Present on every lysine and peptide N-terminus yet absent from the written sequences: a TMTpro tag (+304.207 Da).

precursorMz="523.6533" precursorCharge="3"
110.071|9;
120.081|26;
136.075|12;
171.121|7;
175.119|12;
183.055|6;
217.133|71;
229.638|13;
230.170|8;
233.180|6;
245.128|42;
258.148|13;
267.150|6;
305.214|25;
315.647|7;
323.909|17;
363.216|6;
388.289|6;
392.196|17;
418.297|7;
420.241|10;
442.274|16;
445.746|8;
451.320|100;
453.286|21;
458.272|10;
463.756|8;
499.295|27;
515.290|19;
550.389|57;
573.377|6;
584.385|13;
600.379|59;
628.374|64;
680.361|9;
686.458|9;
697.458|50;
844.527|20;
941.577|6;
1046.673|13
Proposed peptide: H(ox)GIPFFVK
Conf.: 0.90
Close rivals: none in contention
Calculated monoisotopic mass: 1567.9372 Da; Bonds covered: 7 of 7; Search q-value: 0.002; Order not shown by the fragments: none
Annotated peaks:
110.071  imm(H)
120.081  imm(F)
217.133  PF-CO internal
229.638  b1^2
245.128  PF internal
258.148  b2^2
305.214  whole tag
363.216  b4^2
392.196  PFF internal
451.320  y1
458.272  b1
515.290  b2
550.389  y2
600.379  a3
628.374  b3
697.458  y3
844.527  y4
941.577  y5

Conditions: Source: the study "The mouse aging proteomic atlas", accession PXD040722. Sample organism: Mus musculus. The sample: strain: C57BL/6J; genotype: wild type; mixed in run: ages 6, 15, 24 and 30 months. The digesting enzyme was trypsin. Mass spectrometer: Orbitrap Fusion Lumos.